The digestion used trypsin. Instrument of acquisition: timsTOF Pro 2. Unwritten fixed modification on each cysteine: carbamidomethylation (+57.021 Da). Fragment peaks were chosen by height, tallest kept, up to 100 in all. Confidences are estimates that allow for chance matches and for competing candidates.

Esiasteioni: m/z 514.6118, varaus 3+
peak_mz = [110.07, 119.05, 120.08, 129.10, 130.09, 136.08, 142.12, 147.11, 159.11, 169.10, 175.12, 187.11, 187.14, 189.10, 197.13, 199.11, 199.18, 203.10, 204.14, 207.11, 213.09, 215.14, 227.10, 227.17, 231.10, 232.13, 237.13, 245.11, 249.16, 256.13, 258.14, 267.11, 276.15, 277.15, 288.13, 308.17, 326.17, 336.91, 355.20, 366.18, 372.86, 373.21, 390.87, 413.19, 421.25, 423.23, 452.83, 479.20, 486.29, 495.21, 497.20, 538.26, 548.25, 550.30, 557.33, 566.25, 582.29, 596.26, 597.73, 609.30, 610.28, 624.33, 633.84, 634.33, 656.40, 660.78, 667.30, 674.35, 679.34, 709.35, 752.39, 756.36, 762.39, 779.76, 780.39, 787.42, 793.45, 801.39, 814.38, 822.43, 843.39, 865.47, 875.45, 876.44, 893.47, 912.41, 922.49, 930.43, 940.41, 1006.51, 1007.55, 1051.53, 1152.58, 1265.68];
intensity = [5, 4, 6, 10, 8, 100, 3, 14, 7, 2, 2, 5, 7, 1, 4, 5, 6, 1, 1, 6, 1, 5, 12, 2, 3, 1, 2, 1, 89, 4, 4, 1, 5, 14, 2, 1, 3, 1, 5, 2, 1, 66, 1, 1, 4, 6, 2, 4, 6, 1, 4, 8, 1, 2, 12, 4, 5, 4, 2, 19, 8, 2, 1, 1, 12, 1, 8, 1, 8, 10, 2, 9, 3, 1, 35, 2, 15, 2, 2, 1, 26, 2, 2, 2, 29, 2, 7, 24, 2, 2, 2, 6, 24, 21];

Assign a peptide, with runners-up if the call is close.
- YILTEEHVAIPEK - 99%

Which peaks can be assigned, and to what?
147.11 is y1 +K, 276.15 is y2 +E, 373.21 is y3 +P, 187.11 is y3²⁺, 486.29 is y4 +I, 557.33 is y5 +A, 656.40 is y6 +V, 793.45 is y7 +H, 922.49 is y8 +E, 1051.53 is y9 +E, 1152.58 is y10 +T, 1265.68 is y11 +L, 277.15 is b2 +YI, 633.84 is b11²⁺, 129.10 is y1-H2O, 130.09 is y1-NH3, 258.14 is y2-H2O, 355.20 is y3-H2O, 624.33 is y11-H2O²⁺, 249.16 is a2, 187.14 is internal-LT-CO, 197.13 is internal-LT-H2O, 199.11 is internal-PE-CO, 199.18 is internal-IL-CO, 203.10 is internal-TE-CO, 213.09 is internal-TE-H2O, 215.14 is internal-LT, 227.10 is internal-PE, 227.17 is internal-IL, 231.10 is internal-TE, 237.13 is internal-HV, 267.11 is internal-EH, 308.17 is internal-HVA, 366.18 is internal-EHV, 421.25 is internal-HVAI, 495.21 is internal-EEHV, 497.20 is internal-TEEH, 110.07 is Imm-H, 136.08 is Imm-Y

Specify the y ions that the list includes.
y1, y2, y3, y4, y5, y6, y7, y8, y9, y10 and y11.

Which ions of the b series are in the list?
b2 and b11.

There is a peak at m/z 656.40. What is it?
The ion y6 accounts for m/z 656.40: the last 6 residues (VAIPEK), charge 1+.

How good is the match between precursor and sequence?
Computed m/z 514.6118, giving -0.1 ppm error.